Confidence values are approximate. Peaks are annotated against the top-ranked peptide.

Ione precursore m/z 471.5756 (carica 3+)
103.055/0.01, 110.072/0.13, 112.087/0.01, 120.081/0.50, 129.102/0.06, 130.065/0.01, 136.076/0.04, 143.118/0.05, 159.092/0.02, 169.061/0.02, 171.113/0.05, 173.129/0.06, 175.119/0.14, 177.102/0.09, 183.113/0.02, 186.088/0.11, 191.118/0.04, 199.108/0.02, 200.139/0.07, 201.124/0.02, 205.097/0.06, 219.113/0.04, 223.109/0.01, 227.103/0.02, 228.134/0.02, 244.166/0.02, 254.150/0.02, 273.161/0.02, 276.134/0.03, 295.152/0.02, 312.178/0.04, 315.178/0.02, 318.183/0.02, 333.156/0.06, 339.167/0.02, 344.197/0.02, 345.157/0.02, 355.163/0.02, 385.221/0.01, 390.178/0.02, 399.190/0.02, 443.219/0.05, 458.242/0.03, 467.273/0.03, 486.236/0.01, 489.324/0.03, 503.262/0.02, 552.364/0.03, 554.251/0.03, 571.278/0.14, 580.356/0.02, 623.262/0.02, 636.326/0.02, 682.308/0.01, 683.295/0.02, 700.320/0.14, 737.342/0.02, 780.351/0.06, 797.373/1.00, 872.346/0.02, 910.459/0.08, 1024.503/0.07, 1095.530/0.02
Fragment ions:
110.072	imm(H)
112.087	imm(R-NH3)
120.081	imm(F)
143.118	a2
171.113	b2
175.119	y1
177.102	int. GF-CO
186.088	int. AN
191.118	int. FA-CO
199.108	int. PE-CO
200.139	int. NL-CO
205.097	int. GF
219.113	int. FA
227.103	int. PE
228.134	int. NL
276.134	int. GFA
295.152	y2-NH3
312.178	y2
318.183	b3
333.156	int. FAN
355.163	int. PEQ
390.178	int. GFAN
399.190	y6^2
443.219	y3
486.236	b5-NH3
503.262	b5
554.251	y4-NH3
571.278	y4
623.262	int. PEQMH
682.308	y5-H2O
683.295	y5-NH3
700.320	y5
780.351	y6-NH3
797.373	y6
910.459	y7
1024.503	y8
1095.530	y9
Best candidate: LGFANLPEQMHR
Confidence: near certain
PTMs: none; Molecular formula: C62H97N19O17S; Cleavages seen: 10 of 11; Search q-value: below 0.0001; Source protein: Septin (S5XLH6); Protein positions: 66-77; Precursor neutral mass: 1411.705 Da

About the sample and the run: Sample: Schistosoma mansoni. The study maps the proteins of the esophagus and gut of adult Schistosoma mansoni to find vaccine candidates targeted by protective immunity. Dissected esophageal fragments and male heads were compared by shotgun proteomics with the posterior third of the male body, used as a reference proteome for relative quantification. Sample details: material: esophageal fragment; time: adult, 45 days after mouse infection. Protein cleavage by trypsin.